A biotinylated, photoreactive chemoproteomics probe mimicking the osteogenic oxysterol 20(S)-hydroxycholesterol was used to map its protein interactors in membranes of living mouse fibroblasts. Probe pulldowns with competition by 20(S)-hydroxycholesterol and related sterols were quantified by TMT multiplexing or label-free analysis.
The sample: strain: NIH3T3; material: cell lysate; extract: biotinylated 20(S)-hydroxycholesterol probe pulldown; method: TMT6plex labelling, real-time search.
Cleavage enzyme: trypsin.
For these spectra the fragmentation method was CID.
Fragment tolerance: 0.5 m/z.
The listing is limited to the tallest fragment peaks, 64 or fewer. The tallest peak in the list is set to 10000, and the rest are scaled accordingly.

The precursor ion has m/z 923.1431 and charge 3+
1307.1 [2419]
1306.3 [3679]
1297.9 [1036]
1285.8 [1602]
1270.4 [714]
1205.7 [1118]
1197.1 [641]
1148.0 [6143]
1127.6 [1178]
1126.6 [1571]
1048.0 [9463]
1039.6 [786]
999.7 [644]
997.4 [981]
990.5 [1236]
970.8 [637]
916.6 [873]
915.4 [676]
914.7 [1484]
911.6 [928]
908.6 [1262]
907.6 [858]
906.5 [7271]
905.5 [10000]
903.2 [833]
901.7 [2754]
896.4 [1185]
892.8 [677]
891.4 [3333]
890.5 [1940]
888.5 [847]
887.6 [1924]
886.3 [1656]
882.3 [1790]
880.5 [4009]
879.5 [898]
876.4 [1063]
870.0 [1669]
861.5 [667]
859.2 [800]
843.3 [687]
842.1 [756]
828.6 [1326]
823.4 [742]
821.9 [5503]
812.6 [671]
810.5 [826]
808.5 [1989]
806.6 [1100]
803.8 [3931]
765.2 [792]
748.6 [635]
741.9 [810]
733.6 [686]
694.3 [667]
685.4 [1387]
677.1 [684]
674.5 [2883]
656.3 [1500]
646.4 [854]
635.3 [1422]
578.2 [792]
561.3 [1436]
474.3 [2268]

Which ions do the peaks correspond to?
y5 (828.6) | y10 (1285.8) | y13++ (821.9) | y14++ (886.3) | y17++ (1048.0) | y19++ (1148.0) | y20+++ (803.8) | b2 (474.3) | b3 (561.3) | b4 (674.5) | b7 (997.4) | b8 (1126.6) | b11++ (741.9) | b16++ (970.8) | y13-H2O++ (812.6) | b4-H2O (656.3) | a4 (646.4) | b8 13C (1127.6)

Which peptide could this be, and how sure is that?
(+229.16)-EDSLPPEEAREPSGESPIQNK(+229.16) [99%]

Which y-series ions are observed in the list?
y5, y10, y13, y14, y17, y19 and y20.

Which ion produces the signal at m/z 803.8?
That peak, m/z 803.8, is y20+++: the last 20 residues (DSLPPEEAREPSGESPIQNK), charge 3+.

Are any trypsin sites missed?
1 left uncut: after R10.

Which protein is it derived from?
Erlin-1 (Erlin1, Q91X78), residues 324 to 344.